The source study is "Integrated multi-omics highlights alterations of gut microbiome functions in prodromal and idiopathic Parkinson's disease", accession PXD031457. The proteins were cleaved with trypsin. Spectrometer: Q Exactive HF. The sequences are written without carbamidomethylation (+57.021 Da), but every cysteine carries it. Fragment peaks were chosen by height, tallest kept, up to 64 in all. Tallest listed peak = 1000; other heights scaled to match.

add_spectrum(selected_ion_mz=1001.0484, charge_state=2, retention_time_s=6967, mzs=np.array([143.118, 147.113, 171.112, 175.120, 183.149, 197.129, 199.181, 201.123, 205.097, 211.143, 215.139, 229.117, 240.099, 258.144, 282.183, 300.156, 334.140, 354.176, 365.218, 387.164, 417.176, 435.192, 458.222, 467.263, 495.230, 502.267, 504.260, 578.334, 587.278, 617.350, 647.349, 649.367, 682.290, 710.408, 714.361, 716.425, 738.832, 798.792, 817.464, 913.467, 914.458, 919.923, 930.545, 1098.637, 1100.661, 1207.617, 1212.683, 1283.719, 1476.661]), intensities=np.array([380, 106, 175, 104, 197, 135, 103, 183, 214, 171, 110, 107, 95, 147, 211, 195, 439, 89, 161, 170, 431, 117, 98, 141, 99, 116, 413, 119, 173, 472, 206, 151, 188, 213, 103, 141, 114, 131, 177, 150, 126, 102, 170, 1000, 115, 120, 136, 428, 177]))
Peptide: AVFGETIANPALTVLDIEK
Conf.: high
Monoisotopic mass: 2000.0830 Da; Explained intensity: 53%; Backbone bonds with an ion: 9 of 18; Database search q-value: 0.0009; Neutral mass: 2000.082 Da; Residues whose order the peaks leave open: A1-V2, F3-I7, P10-A11, L15-E18
Fragment annotation:
  143.118 a2
  147.113 y1
  171.112 b2
  197.129 internal TI-H2O
  201.123 internal TV
  205.097 internal FG
  215.139 internal TI
  229.117 internal LD
  258.144 y2-H2O
  282.183 internal PAL
  334.140 internal FGE
  354.176 internal ANPA
  435.192 internal FGET
  587.278 b6-H2O
  617.350 y5
  716.425 y6
  817.464 y7
  930.545 y8
  1098.637 y10
  1212.683 y11
  1283.719 y12